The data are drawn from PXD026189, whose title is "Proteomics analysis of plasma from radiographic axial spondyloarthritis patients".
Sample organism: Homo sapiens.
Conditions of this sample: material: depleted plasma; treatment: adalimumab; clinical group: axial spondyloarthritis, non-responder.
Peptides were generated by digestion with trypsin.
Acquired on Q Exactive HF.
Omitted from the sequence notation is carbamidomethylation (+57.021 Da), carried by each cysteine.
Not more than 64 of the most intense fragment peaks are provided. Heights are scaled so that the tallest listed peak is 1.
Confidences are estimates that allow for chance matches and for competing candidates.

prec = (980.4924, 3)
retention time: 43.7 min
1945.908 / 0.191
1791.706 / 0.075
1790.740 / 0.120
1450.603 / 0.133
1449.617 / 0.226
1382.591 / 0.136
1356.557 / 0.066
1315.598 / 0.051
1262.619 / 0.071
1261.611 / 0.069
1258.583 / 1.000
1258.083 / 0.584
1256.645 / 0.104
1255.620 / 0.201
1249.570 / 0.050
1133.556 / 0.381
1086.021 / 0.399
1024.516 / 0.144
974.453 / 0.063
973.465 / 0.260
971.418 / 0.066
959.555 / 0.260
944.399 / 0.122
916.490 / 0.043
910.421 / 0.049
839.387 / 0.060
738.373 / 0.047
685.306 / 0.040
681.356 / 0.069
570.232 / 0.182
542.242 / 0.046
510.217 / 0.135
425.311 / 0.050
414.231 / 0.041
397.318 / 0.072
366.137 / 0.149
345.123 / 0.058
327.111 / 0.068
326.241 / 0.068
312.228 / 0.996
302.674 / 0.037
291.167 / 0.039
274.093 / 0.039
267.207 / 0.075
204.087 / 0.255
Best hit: none found